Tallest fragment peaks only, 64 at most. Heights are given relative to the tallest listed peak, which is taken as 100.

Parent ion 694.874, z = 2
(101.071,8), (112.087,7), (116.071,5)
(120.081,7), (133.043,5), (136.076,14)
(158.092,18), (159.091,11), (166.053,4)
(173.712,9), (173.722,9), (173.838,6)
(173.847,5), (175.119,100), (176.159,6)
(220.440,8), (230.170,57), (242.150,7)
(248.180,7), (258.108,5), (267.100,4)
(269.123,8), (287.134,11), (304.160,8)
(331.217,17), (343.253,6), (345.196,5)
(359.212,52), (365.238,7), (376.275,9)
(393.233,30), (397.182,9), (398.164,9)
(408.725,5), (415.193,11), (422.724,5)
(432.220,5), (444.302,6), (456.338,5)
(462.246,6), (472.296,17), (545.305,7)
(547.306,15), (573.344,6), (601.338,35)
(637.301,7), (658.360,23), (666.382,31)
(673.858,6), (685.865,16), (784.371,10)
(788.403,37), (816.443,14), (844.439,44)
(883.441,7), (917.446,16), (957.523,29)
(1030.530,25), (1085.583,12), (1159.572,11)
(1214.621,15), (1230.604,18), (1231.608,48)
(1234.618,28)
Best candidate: (+229.16)-ELEGWLQER, 0.99
Modified residues: a TMT 6/10/11-plex tag on the N-terminus
Molecular formula: C59[13C]4H98N15[15N]O19
Cleavages seen: 8 of 8
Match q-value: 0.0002
Protein: Amino acid ABC transporter substrate-binding protein (DQK91_17565, A0A6P1ZCS0)
Order not fixed by the main ion series: none
Explained peaks: 101.071 is imm Q, 112.087 is imm R-NH3, 158.092 is y1-NH3, 159.091 is imm W, 175.119 is y1, 230.170 is cleaved tag, 242.150 is LQ internal, 258.108 is QE internal, 287.134 is y2-NH3, 304.160 is y2, 331.217 is a1, 359.212 is b1, 415.193 is y3-NH3, 432.220 is y3, 444.302 is a2, 472.296 is b2, 545.305 is y4, 573.344 is a3, 601.338 is b3, 658.360 is b4, 685.865 is precursor-H2O++, 788.403 is y6, 816.443 is a5, 844.439 is b5, 917.446 is y7, 957.523 is b6, 1030.530 is y8, 1085.583 is b7, 1214.621 is b8

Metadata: The sample material stems from Oceanidesulfovibrio marinus. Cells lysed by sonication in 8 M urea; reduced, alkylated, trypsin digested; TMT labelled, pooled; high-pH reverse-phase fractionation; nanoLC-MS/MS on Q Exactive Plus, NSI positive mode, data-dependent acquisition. Conditions of this sample: run type: fraction series; strain: CS1; material: cells. The peptides come from proteins digested with trypsin. Spectra were acquired by HCD fragmentation; the instrument was Q Exactive Plus.